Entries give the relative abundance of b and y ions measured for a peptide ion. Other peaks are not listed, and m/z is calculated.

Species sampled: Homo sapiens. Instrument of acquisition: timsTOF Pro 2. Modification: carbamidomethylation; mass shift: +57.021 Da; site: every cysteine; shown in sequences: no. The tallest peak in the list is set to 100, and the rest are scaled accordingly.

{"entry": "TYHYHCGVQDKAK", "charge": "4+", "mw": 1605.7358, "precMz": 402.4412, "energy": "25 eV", "peaks": [[283.1239, 72, "b4 2+"], [346.2449, 87, "y3"], [402.1772, 100, "b3"], [453.2291, 68, "y8 2+"], [461.2718, 62, "y4"], [509.7136, 32, "b8 2+"], [589.3304, 52, "y5"], [688.3988, 39, "y6"], [745.4203, 35, "y7"], [905.4509, 30, "y8"]]}

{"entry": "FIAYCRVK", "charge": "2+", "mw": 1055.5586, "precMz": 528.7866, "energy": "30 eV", "peaks": [[261.1598, 18, "b2"], [332.1969, 18, "b3"], [402.2823, 18, "y3"], [562.3130, 41, "y4"], [655.2908, 8, "b5"], [725.3763, 35, "y5"], [796.4134, 100, "y6"], [811.3920, 8, "b6"], [909.4975, 18, "y7"], [910.4604, 12, "b7"]]}

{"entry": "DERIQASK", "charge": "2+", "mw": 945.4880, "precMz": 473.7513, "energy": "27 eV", "peaks": [[433.2405, 100, "y4"], [514.2620, 88, "b4"], [546.3246, 46, "y5"], [642.3206, 61, "b5"], [702.4257, 32, "y6"], [713.3577, 70, "b6"], [800.3897, 69, "b7"]]}

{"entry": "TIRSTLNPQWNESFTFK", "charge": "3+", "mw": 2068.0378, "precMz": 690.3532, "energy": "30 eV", "peaks": [[294.1812, 10, "y2"], [336.7056, 10, "b6 2+"], [393.7271, 21, "b7 2+"], [395.2289, 12, "y3"], [442.2534, 24, "b8 2+"], [458.2722, 12, "b4"], [506.2827, 11, "b9 2+"], [529.7507, 23, "y8 2+"], [542.2973, 12, "y4"], [559.3198, 9, "b5"], [593.7800, 9, "y9 2+"], [599.3224, 20, "b10 2+"], [629.3293, 20, "y5"], [642.3064, 96, "y10 2+"], [656.3439, 7, "b11 2+"], [672.4039, 23, "b6"], [699.3279, 10, "y11 2+"], [720.8651, 12, "b12 2+"], [758.3719, 25, "y6"], [764.3812, 11, "b13 2+"], [786.4468, 100, "b7"], [806.3937, 18, "y13 2+"], [837.9153, 11, "b14 2+"], [872.4149, 31, "y7"], [883.4996, 7, "b8"], [888.4392, 11, "b15 2+"], [927.9603, 15, "y15 2+"], [1011.5582, 35, "b9"], [1058.4941, 39, "y8"], [1186.5527, 9, "y9"], [1197.6375, 6, "b10"], [1283.6055, 7, "y10"]]}

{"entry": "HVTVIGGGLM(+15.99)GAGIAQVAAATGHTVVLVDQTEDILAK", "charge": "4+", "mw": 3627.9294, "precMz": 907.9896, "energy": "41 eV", "peaks": [[338.1823, 21, "b3"], [417.7452, 64, "b9 2+"], [437.2507, 53, "b4"], [459.2505, 4, "y8 2+"], [491.2629, 52, "b10 2+"], [516.7640, 12, "y9 2+"], [519.7737, 81, "b11 2+"], [550.3348, 29, "b5"], [555.2922, 85, "b12 2+"], [559.3450, 18, "y5"], [583.8030, 100, "b13 2+"], [607.3562, 47, "b6"], [640.3450, 57, "b14 2+"], [664.3777, 27, "b7"], [675.8636, 35, "b15 2+"], [688.3876, 24, "y6"], [721.3992, 61, "b8"], [739.8928, 31, "b16 2+"], [789.4271, 41, "b17 2+"], [789.4352, 25, "y7"], [824.9456, 63, "b18 2+"], [834.4832, 28, "b9"], [840.9620, 22, "y15 2+"], [869.4727, 24, "y16 2+"], [917.4938, 18, "y8"], [955.5151, 30, "y18 2+"], [981.5186, 4, "b10"], [991.0337, 38, "y19 2+"], [1026.5522, 46, "y20 2+"], [1032.5208, 33, "y9"], [1038.5400, 14, "b11"], [1076.0864, 41, "y21 2+"], [1094.0706, 61, "b24 2+"], [1109.5771, 22, "b12"], [1131.5892, 71, "y10"], [1140.1157, 8, "y22 2+"], [1143.6047, 28, "b25 2+"], [1166.5986, 24, "b13"], [1175.6343, 31, "y23 2+"], [1193.1390, 24, "b26 2+"], [1232.1763, 60, "y24 2+"], [1249.6810, 29, "b27 2+"], [1260.6870, 45, "y25 2+"], [1279.6827, 18, "b14"], [1324.7163, 32, "y27 2+"], [1343.7417, 20, "y12"], [1398.2340, 50, "y28 2+"]]}

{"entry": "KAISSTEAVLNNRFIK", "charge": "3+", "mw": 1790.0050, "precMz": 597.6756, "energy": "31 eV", "peaks": [[244.1474, 21, "b5 2+"], [260.1969, 36, "y2"], [282.1868, 27, "y4 2+"], [394.7111, 24, "b8 2+"], [407.2653, 15, "y3"], [444.2453, 26, "b9 2+"], [452.7718, 38, "y7 2+"], [487.2875, 52, "b5"], [502.3060, 33, "y8 2+"], [537.8246, 39, "y9 2+"], [563.3664, 26, "y4"], [588.3351, 24, "b6"], [602.3458, 23, "y10 2+"], [614.8303, 26, "b12 2+"], [652.8697, 27, "y11 2+"], [677.4093, 30, "y5"], [692.8808, 30, "b13 2+"], [696.3857, 29, "y12 2+"], [717.3777, 23, "b7"], [739.9017, 65, "y13 2+"], [766.4150, 23, "b14 2+"], [788.4149, 65, "b8"], [791.4523, 100, "y6"], [796.4437, 75, "y14 2+"], [822.9570, 25, "b15 2+"], [831.9623, 38, "y15 2+"], [887.4833, 28, "b9"], [904.5363, 64, "y7"], [1003.6047, 16, "y8"], [1074.6418, 35, "y9"], [1114.6102, 6, "b11"]]}

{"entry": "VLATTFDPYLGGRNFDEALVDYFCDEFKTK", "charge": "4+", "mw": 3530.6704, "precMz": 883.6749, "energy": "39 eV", "peaks": [[213.1598, 34, "b2"], [284.1969, 68, "b3"], [376.2554, 10, "y3"], [385.2445, 24, "b4"], [523.3239, 33, "y4"], [619.2816, 100, "y9 2+"], [652.3665, 22, "y5"], [676.7950, 24, "y10 2+"], [726.3292, 59, "y11 2+"], [748.3876, 3, "b7"], [767.3934, 45, "y6"], [818.3898, 25, "y13 2+"], [882.9111, 72, "y14 2+"], [884.4387, 29, "b16 2+"], [927.4241, 3, "y7"], [948.9600, 24, "b17 2+"], [984.4785, 29, "b18 2+"], [1070.9802, 33, "y17 2+"], [1074.4924, 8, "y8"], [1177.5415, 27, "y19 2+"], [1178.6093, 27, "b11"], [1235.6306, 18, "b12"], [1237.5558, 23, "y9"], [1352.5828, 18, "y10"], [1392.6523, 35, "y23 2+"], [1450.1658, 39, "y24 2+"]]}

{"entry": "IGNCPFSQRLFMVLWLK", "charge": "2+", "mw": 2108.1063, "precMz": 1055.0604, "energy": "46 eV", "peaks": [[446.2762, 77, "y3"], [559.3602, 81, "y4"], [658.4286, 81, "y5"], [1049.6216, 12, "y8"], [1205.7228, 41, "y9"], [1333.7814, 12, "y10"], [1451.6923, 100, "b12"], [1550.7606, 99, "b13"], [1663.8447, 80, "b14"]]}

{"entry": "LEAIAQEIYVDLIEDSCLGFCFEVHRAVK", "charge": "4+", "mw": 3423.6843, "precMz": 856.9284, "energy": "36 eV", "peaks": [[243.1339, 45, "b2"], [314.1711, 57, "b3"], [675.3428, 100, "y11 2+"], [755.3934, 53, "b7"], [855.4161, 28, "y14 2+"], [868.4775, 47, "b8"], [912.9296, 98, "y15 2+"], [977.4509, 94, "y16 2+"], [1031.5408, 83, "b9"], [1033.9929, 67, "y17 2+"], [1090.5350, 69, "y18 2+"], [1148.0485, 91, "y19 2+"], [1197.5826, 58, "y20 2+"], [1245.6361, 43, "b11"], [1292.6569, 7, "y10"], [1358.7202, 43, "b12"]]}

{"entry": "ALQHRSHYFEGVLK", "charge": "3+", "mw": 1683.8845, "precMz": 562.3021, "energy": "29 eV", "peaks": [[260.1969, 50, "y2"], [415.7226, 48, "b7 2+"], [497.2543, 36, "b8 2+"], [540.2797, 58, "y9 2+"], [545.3293, 24, "y5"], [570.7885, 35, "b9 2+"], [618.3302, 25, "y10 2+"], [635.3098, 32, "b10 2+"], [663.8206, 100, "b11 2+"], [686.8597, 61, "y11 2+"], [692.3978, 22, "y6"], [693.3791, 61, "b6"], [713.3547, 43, "b12 2+"], [750.8890, 71, "y12 2+"], [769.8968, 43, "b13 2+"], [807.4310, 22, "y13 2+"], [830.4380, 52, "b7"], [855.4611, 33, "y7"], [993.5013, 32, "b8"], [1326.6338, 31, "b11"]]}